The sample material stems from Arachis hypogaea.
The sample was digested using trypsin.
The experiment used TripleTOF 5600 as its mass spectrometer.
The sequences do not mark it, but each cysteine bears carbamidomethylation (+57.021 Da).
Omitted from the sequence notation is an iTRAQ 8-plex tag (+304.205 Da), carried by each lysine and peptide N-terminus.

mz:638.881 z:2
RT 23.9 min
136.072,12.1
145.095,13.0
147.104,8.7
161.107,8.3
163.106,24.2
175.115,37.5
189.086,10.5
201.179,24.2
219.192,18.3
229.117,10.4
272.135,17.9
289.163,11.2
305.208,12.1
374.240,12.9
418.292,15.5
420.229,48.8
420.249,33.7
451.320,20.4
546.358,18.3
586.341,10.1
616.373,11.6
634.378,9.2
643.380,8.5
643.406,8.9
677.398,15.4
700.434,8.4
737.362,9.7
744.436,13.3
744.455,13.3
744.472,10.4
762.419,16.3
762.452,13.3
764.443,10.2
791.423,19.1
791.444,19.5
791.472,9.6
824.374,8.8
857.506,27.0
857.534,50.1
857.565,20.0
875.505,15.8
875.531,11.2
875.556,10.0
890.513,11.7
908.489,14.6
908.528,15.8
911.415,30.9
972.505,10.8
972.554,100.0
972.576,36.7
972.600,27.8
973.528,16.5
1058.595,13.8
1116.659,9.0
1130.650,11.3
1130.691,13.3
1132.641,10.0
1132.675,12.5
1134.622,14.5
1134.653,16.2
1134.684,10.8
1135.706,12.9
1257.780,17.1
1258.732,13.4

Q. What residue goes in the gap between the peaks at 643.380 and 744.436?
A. Gap: 101.056 | Match: threonine (T) | Residue mass: 101.048

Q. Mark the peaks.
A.
857.534: y7
857.506: b5-H2O
272.135: y2-NH3
762.419: b4
875.505: b5
744.436: y6
616.373: b3-H2O
289.163: y2
634.378: b3
643.380: y5

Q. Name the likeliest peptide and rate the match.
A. DLTQLINR
How sure: high, 99%